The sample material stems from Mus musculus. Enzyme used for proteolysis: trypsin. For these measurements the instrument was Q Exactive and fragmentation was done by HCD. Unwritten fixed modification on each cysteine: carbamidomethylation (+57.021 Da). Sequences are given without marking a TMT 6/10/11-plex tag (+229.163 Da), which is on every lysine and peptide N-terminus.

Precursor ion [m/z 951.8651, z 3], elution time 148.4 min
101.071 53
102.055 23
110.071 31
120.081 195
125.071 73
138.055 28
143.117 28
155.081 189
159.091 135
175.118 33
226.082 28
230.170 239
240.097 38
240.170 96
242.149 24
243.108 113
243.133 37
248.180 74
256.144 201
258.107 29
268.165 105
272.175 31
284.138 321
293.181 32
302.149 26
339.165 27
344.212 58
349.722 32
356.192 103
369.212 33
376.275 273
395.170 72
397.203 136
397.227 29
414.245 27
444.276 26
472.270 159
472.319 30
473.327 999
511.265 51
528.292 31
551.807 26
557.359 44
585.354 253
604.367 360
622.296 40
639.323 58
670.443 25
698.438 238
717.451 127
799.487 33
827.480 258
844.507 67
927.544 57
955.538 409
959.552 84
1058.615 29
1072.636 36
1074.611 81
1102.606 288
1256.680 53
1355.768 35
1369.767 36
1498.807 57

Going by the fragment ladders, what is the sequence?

Precursor record: m/z 951.8651 | charge 3+ | neutral mass 2852.573 Da.

y ions in order from the C-terminus, measured from water plus a proton (19.018):
y1 376.275: +357.257 = K(+229.16)
y2 473.327: +97.052 = P
y3 604.367: +131.040 = M
y4 717.451: +113.084 = L/I
y6 959.552: +242.101 = perhaps N + Q (order unknown)
y7 1072.636: +113.084 = L/I
y9 1355.768: +283.132 = perhaps P + W (order unknown)
Between the last y ion and the whole peptide (MH+): 1497.81 = unidentified residues

b series from the N-terminal end, starting value H+ (1.007):
b1 344.212: +343.205 = N with the terminal +229.16
b2 472.270: +128.058 = Q
b3 585.354: +113.084 = L/I
b4 698.438: +113.084 = L/I
b5 827.480: +129.042 = E
b6 955.538: +128.058 = Q
b7 1102.606: +147.068 = F
b9 1256.680: +154.074 = perhaps G + P (order unknown)
b10 1369.767: +113.087 = L/I
b11 1498.807: +129.040 = E

Partial sequence: NQLLEQF<154.074>LE<283.132>L<242.101>LMPK. Leu and Ile weigh the same, so both are written L.

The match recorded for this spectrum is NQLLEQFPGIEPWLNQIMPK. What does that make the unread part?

The gap of 154.074 is PG, calculated 154.074.
The gap of 283.132 is PW, calculated 283.132.
The gap of 242.101 is NQ, calculated 242.102.
Peptide mass: 2852.566 Da (calculated).

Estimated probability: 0.99
Fragment matches: {"imm(Q)": 101.071, "imm(E)": 102.055, "imm(F)": 120.081, "internal PG": 155.081, "imm(W)": 159.091, "tag ion": 230.170, "internal EQ-H2O": 240.097, "internal QL": 242.149, "internal NQ": 243.108, "internal LE": 243.133, "internal PW-CO": 256.144, "internal EQ": 258.107, "internal PGI": 268.165, "internal PW": 284.138, "internal FPG": 302.149, "b1": 344.212, "internal LNQ": 356.192, "y1": 376.275, "a2": 444.276, "b2": 472.270, "y2": 473.327, "internal PWLN": 511.265, "a3": 557.359, "b3": 585.354, "y3": 604.367, "internal PWLNQ": 639.323, "a4": 670.443, "b4": 698.438, "y4": 717.451, "a5": 799.487, "b5": 827.480, "a6": 927.544, "b6": 955.538, "y6": 959.552, "y7": 1072.636, "a7": 1074.611, "b7": 1102.606, "b9": 1256.680, "y9": 1355.768, "b10": 1369.767, "b11": 1498.807}